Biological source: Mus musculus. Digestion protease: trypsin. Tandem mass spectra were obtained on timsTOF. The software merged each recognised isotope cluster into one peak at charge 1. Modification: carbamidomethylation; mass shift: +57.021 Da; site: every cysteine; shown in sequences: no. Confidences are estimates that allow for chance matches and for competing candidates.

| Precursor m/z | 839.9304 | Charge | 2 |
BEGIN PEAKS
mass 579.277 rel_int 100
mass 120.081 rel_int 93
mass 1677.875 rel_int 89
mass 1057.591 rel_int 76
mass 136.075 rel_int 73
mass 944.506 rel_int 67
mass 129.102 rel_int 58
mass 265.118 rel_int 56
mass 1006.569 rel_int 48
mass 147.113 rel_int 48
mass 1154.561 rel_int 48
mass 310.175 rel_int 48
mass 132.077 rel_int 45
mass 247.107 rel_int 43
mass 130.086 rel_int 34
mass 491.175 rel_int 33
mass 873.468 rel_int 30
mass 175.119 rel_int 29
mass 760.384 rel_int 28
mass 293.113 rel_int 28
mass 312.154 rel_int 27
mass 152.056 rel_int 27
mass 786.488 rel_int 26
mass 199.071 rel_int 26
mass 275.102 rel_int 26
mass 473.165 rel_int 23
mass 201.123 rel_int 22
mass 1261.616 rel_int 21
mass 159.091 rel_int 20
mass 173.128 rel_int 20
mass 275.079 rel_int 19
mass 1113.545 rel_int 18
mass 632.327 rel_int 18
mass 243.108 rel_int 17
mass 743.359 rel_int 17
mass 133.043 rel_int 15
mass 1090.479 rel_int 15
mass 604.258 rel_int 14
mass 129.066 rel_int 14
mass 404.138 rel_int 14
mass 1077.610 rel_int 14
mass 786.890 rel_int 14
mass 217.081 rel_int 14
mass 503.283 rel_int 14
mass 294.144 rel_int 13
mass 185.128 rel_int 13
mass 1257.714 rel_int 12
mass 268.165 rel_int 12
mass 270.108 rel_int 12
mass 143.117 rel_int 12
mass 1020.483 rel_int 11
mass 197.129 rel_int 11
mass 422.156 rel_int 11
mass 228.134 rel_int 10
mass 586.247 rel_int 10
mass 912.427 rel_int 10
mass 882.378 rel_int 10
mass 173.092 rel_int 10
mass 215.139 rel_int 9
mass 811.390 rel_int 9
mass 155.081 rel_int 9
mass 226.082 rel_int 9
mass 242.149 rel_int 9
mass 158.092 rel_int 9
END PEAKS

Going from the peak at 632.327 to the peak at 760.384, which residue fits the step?
The residue matching the gap of 128.057 is glutamine (Q), residue mass 128.059.

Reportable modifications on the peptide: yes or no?
The answer is no.

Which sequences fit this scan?
EYESIIAIQENELK
Posterior probability: 0.99
Competing matches: none in contention

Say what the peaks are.
mz,ion
1057.591,y9
136.075,immonium Y
944.506,y8
129.102,y1-H2O
265.118,a2
147.113,y1
130.086,y1-NH3
491.175,b4-H2O
873.468,y7
760.384,y6
293.113,b2
275.102,b2-H2O
632.327,y5
743.359,y6-NH3
604.258,b5-H2O
503.283,y4
1257.714,y11
422.156,b3

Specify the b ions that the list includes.
b2 and b3.

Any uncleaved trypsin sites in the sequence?
No missed cleavages.